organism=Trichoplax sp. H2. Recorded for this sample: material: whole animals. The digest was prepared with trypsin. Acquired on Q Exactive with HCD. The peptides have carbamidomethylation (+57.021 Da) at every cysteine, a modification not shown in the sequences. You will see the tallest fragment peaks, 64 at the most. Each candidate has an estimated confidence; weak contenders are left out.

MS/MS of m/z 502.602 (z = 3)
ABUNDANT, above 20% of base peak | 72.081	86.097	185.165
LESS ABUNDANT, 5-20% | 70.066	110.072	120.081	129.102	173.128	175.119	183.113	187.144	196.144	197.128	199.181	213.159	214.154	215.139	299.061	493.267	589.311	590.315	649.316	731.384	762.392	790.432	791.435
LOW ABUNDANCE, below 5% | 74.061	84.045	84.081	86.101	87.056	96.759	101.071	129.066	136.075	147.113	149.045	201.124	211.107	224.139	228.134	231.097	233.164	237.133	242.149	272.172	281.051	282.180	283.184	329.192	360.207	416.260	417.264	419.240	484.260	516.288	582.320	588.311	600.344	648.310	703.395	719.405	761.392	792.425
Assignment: LNDPVHVMVATPGR (prob. 0.99)
Modified residues: none
Formula: C65H108N20O19S
Calculated monoisotopic mass: 1504.7820 Da
Share of listed intensity explained: 42%
Bonds covered: 7 of 13
Source protein: RNA helicase (TRIADDRAFT_51339, B3RIJ4)
Position in protein: 166-179
Order not fixed by the main ion series: L1-N2, P4-V5, H6-V7, V9-T11, P12-G13
Explained peaks: immonium P (70.066) | immonium V (72.081) | immonium T (74.061) | immonium L/I (86.097) | immonium N (87.056) | immonium H (110.072) | y1 (175.119) | PV internal (197.128) | b2-NH3 (211.107) | b2 (228.134) | VH internal (237.133) | y3 (329.192) | y9²⁺ (484.260) | y11²⁺ (582.320) | y6 (600.344) | y7 (731.384)